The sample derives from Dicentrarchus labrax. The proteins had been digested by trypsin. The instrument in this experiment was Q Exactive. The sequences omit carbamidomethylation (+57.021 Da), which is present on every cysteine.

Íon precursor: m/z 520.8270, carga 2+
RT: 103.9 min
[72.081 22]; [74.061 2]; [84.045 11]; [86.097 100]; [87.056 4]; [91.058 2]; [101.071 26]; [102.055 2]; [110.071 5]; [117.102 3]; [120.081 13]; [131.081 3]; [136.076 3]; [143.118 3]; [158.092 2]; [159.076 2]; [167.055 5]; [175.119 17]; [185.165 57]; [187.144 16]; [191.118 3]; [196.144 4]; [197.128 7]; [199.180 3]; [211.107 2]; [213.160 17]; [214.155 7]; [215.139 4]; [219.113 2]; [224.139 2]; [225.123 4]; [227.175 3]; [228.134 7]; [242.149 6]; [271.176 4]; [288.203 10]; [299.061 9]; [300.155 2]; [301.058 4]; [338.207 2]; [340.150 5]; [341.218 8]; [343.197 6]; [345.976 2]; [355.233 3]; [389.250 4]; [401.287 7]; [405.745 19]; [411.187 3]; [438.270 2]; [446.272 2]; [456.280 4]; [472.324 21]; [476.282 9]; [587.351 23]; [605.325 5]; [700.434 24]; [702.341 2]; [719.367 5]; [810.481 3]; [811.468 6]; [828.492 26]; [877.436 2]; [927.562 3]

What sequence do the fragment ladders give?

Since the precursor at m/z 520.8270 has charge 2+, its neutral mass is 1039.639 Da.

Starting from water plus a proton (19.018), the y series reads from the C-terminus:
y1 175.119: +156.101 = R
y2 288.203: +113.084 = L/I
y3 401.287: +113.084 = L/I
y4 472.324: +71.037 = A
y5 587.351: +115.027 = D
y6 700.434: +113.083 = L/I
y7 828.492: +128.058 = Q
y8 927.562: +99.070 = V
From the final y ion to the whole peptide (MH+): 113.08 = L/I

b series from the N-terminal end, starting value H+ (1.007):
b2 213.160: +212.153 = maybe L/I + V; order not shown
b3 341.218: +128.058 = Q

The peptide assignment is IVQLDALLR, for which the calculated mass is 1039.639 Da. Caveat: nothing in these steps tells L from I.

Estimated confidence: 99%
Fragment annotation: {"175.119": "y1", "288.203": "y2", "401.287": "y3", "472.324": "y4", "587.351": "y5", "700.434": "y6", "828.492": "y7", "927.562": "y8", "213.160": "b2", "341.218": "b3", "158.092": "y1-NH3", "271.176": "y2-NH3", "810.481": "y7-H2O", "811.468": "y7-NH3", "405.745": "y7-H2O++", "185.165": "a2", "199.180": "internal LL-CO", "214.155": "internal QL-CO", "227.175": "internal LL", "228.134": "internal VQ", "242.149": "internal QL", "300.155": "internal LDA", "72.081": "imm(V)", "84.045": "imm(Q-NH3)", "86.097": "imm(L/I)", "101.071": "imm(Q)"}